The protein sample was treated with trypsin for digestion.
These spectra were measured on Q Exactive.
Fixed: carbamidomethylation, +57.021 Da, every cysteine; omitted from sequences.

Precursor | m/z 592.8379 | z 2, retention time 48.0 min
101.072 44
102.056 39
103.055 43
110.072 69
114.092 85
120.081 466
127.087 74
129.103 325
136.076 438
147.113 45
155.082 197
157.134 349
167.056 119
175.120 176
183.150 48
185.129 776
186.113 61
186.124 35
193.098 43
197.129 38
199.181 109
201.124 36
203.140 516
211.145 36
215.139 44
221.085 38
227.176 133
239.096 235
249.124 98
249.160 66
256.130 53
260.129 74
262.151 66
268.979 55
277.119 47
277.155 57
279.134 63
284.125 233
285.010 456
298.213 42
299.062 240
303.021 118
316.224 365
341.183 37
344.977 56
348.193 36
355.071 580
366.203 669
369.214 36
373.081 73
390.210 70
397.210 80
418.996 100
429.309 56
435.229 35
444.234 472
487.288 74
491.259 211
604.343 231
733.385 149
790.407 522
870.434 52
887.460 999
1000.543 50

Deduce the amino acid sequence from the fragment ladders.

With a charge of 2+, the precursor at m/z 592.8379 amounts to 1183.661 Da as a neutral molecule.

Here is the y series, read from the C-terminus and starting from water plus a proton (19.018):
y1 175.120: +156.102 = R
y2 262.151: +87.031 = S
y3 390.210: +128.059 = Q
y4 491.259: +101.049 = T
y5 604.343: +113.084 = L/I
y6 733.385: +129.042 = E
y7 790.407: +57.022 = G
y8 887.460: +97.053 = P
y9 1000.543: +113.083 = L/I
Subtract the last y ion from the whole peptide (MH+): 184.13 = maybe A + L/I; order not shown

b ions: N-terminus first, starting mass one proton (1.007):
b2 185.129: +184.122 = maybe A + L/I; order not shown
b3 298.213: +113.084 = L/I

Partial sequence: <gap 184.122>LPGELTQSR. Mass does not tell L from I, so L stands for either.

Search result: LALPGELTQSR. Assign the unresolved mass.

184.122: LA, 184.121 by calculation
The whole peptide comes to 1183.656 Da, against 1183.661 measured.

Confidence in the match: 0.99
Explained peaks: 101.072 immonium Q; 102.056 immonium E; 157.134 a2; 175.120 y1; 185.129 b2; 262.151 y2; 284.125 int(PGE); 298.213 b3; 390.210 y3; 397.210 int(LPGE); 435.229 y8-H2O++; 444.234 y8++; 491.259 y4; 604.343 y5; 733.385 y6; 790.407 y7; 870.434 y8-NH3; 887.460 y8; 1000.543 y9